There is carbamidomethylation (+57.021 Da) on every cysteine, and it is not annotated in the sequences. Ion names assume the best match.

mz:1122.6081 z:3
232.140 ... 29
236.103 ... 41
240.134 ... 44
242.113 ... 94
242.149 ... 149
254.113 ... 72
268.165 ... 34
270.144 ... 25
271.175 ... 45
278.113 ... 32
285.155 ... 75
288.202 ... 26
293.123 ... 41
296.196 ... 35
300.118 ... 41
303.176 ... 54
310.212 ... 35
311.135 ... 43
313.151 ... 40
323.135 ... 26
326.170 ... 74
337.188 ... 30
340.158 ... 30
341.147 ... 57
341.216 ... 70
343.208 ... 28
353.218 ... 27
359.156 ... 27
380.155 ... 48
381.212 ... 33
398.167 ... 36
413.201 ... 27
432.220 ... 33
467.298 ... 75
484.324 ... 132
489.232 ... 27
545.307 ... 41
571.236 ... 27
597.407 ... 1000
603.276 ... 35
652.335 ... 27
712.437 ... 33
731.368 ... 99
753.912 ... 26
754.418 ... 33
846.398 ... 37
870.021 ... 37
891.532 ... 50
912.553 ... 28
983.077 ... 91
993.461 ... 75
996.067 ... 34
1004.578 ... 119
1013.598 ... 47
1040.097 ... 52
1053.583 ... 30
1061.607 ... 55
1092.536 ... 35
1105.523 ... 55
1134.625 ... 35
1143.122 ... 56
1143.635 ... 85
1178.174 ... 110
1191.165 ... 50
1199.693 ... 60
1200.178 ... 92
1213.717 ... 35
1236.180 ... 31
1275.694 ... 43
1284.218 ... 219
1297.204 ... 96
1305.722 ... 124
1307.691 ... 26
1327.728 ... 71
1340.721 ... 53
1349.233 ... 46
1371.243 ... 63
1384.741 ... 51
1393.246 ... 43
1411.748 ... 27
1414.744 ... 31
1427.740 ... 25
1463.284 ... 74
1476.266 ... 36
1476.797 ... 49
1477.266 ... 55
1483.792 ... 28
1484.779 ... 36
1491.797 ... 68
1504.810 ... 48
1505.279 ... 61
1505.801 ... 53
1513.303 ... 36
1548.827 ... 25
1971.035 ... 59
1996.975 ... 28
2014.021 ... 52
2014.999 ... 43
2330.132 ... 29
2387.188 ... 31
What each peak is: internal GPS = 242.113, b2-NH3 = 254.113, internal IGP = 268.165, y2-NH3 = 271.175, internal NIG = 285.155, y2 = 288.202, internal SPD = 300.118, internal LPV = 310.212, internal NPE-H2O = 323.135, internal PDI = 326.170, internal NPE = 341.147, internal PSSS = 359.156, internal SPDI = 413.201, y4-NH3 = 467.298, y4 = 484.324, internal PDIY = 489.232, internal PSSSPD = 571.236, y5 = 597.407, internal PDIYN = 603.276, y6 = 712.437, y16++ = 870.021, y8 = 912.553, y18++ = 983.077, b10-H2O = 993.461, y9 = 1013.598, y19++ = 1040.097, y21++ = 1178.174, y11 = 1213.717, y23-NH3++ = 1275.694, y23++ = 1284.218, y24++ = 1327.728, y25++ = 1371.243, y27++ = 1463.284, y28++ = 1491.797
Leading candidate: [Carbamyl]-LNIGPSSSPDIYNPEAGRIKTVTSLDLPVLR (prob. 60%)

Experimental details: Digestion: trypsin. Fragmentation method: HCD.